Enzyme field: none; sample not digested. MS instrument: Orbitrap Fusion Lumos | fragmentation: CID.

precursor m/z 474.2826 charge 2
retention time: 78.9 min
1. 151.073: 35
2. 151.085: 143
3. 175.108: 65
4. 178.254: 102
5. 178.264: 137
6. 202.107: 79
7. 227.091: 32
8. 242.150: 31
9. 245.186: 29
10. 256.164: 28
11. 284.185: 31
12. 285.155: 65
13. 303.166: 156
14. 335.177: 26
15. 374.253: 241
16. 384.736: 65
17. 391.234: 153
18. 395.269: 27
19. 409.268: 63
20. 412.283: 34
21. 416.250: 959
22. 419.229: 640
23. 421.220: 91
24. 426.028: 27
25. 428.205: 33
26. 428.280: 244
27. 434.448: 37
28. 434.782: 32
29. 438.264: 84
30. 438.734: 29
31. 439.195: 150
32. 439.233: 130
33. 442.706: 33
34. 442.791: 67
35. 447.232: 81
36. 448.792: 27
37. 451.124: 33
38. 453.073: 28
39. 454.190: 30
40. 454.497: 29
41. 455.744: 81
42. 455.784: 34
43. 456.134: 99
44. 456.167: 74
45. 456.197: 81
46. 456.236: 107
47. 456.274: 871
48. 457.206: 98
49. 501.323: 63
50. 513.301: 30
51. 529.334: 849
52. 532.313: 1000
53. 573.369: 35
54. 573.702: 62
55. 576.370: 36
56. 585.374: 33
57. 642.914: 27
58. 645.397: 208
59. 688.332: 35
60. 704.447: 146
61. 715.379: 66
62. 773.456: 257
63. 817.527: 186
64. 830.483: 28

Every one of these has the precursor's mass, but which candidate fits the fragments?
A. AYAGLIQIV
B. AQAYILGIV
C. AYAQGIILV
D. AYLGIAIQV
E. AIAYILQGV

The answer is AIAYILQGV, option E. The b and y ion matches total 1 for A, 1 for B, 1 for C, 1 for D and 10 for E.

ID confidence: 99%
Fragment annotation:
- y2, 175.11
- y3, 303.17
- y4, 416.25
- y5, 529.33
- b3, 256.16
- b4, 419.23
- b5, 532.31
- b6, 645.40
- b7, 773.46
- b8, 830.48
- y3-H2O, 285.16
- a4, 391.23
- int LQ, 242.15